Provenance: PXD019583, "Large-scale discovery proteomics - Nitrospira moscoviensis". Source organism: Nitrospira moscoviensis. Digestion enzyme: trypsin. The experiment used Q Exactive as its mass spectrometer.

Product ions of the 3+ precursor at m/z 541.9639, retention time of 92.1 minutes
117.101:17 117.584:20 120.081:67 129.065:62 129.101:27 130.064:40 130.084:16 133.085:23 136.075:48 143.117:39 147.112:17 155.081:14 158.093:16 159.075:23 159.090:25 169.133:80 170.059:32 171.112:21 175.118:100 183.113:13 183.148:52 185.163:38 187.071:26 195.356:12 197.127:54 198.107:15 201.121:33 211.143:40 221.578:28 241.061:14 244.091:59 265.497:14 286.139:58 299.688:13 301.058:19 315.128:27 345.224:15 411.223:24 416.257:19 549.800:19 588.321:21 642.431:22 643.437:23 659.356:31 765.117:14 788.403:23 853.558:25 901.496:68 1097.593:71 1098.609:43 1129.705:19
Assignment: GADAVIPVLEAYLHR
Reliability: very strong
Alternative assignments: -
Modifications: none | Calculated mass: 1622.8780 Da | Mass error: -5.0 ppm | Bond coverage: 9 of 14 | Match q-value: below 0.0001 | From protein: nicotinamidase (pncA, A0A0K2GGY0) | Protein's organism: Nitrospira moscoviensis | Neutral mass: 1622.870 Da
Peak labels:
129.065: b2
136.075: Imm-Y
158.093: y1-NH3
175.118: y1
244.091: b3
286.139: int(DAV)
315.128: b4
588.321: y4
659.356: y5
788.403: y6
901.496: y7
1097.593: y9